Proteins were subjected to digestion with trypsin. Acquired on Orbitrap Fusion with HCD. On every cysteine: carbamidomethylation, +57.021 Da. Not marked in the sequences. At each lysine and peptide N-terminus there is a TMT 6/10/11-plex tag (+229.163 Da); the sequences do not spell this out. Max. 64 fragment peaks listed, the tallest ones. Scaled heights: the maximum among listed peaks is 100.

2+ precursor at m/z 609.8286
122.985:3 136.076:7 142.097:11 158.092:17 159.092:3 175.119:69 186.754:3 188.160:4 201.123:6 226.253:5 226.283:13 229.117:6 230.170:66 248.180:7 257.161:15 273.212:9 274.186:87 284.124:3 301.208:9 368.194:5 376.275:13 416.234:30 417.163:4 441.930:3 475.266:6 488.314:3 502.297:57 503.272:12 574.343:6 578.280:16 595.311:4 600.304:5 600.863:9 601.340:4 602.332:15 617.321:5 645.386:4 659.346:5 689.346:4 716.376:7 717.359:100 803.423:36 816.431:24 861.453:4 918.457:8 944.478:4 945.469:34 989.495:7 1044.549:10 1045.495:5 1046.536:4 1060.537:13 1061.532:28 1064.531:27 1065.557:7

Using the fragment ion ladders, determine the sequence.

Precursor: m/z 609.8286; charge: 2+; neutral mass: 1217.643 Da.

y-ion ladder, read starting at the C-terminus, from H2O plus a proton (19.018):
y1 175.119: +156.101 = R
y2 274.186: +99.067 = V
y4 502.297: +228.111 = a mass that would fit D + L/I, or E + V, or M + P
y5 617.321: +115.024 = D
y7 803.423: +186.102 = a mass that would fit S + V
y8 918.457: +115.034 = D
What remains between the final y ion and the whole peptide (MH+)? 300.19 = A with the terminal +229.16

b series, N-terminal residue first, counted from a proton (1.007):
b1 301.208: +300.201 = A with the terminal +229.16
b2 416.234: +115.026 = D
b3 503.272: +87.038 = S
b4 602.332: +99.060 = V
b5 717.359: +115.027 = D
b6 816.431: +99.072 = V
b7 945.469: +129.038 = E
b8 1044.549: +99.080 = V
From the last b ion to the whole peptide (MH+, less water): 156.09 = R

matched_peptide = ADSVDVEVR; calculated_mass = 1217.645 Da.

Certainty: 99%
Marked peaks:
175.12  y1+
274.19  y2+
502.30  y4+
617.32  y5+
803.42  y7+
918.46  y8+
301.21  b1+
416.23  b2+
503.27  b3+
602.33  b4+
717.36  b5+
816.43  b6+
945.47  b7+
1044.55  b8+
158.09  y1-NH3+
257.16  y2-NH3+
600.30  y5-NH3+
273.21  a1+
475.27  a3+
574.34  a4+
201.12  int. VE-CO
229.12  int. VE
417.16  int. DSVD
230.17  intact tag